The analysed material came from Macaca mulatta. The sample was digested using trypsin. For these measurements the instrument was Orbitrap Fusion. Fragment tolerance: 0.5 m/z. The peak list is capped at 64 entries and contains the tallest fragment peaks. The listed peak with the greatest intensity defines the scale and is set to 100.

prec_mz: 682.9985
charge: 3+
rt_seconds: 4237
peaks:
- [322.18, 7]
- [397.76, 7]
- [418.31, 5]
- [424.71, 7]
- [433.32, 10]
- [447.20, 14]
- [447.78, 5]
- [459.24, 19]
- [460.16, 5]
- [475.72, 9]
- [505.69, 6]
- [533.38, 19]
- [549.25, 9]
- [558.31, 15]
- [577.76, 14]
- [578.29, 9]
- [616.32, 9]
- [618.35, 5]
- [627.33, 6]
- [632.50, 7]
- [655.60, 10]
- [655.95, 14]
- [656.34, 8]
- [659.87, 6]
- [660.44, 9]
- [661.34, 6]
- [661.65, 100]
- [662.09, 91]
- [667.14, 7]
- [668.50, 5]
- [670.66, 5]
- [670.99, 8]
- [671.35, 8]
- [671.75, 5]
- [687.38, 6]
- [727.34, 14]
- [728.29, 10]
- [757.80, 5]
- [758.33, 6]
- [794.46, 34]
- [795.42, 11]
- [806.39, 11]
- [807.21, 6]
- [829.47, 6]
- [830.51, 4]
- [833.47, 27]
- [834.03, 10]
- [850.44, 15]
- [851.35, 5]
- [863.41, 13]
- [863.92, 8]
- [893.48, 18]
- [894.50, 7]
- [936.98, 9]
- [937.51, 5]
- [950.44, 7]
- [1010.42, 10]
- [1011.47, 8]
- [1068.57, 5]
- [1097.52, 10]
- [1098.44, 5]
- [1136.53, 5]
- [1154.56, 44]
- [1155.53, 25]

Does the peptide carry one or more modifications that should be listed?
Yes. To report: a TMTpro tag on the N-terminus, oxidation on M3 and carbamidomethylation on C8.

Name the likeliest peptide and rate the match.
(tmtpro)-LDM(ox)NVGSC(cam)YEVHFR
ID confidence: 99%

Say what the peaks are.
322.18 (y2), 418.31 (b1), 459.24 (y3), 460.16 (y3 isotope), 475.72 (b6^2), 533.38 (b2), 549.25 (y8^2), 558.31 (y4), 577.76 (y9^2), 618.35 (y10-18^2), 627.33 (y10^2), 687.38 (y5), 757.80 (y12^2), 794.46 (b4), 795.42 (b4 isotope), 806.39 (y13-18^2), 833.47 (y6-17), 850.44 (y6), 851.35 (y6 isotope), 863.41 (b12^2), 893.48 (b5), 894.50 (b5 isotope), 936.98 (b13^2), 950.44 (b6), 1010.42 (y7), 1011.47 (y7 isotope), 1097.52 (y8), 1098.44 (y8 isotope), 1136.53 (y9-18), 1154.56 (y9), 1155.53 (y9 isotope)

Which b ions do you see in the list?
b1, b2, b4, b5, b6, b12 and b13.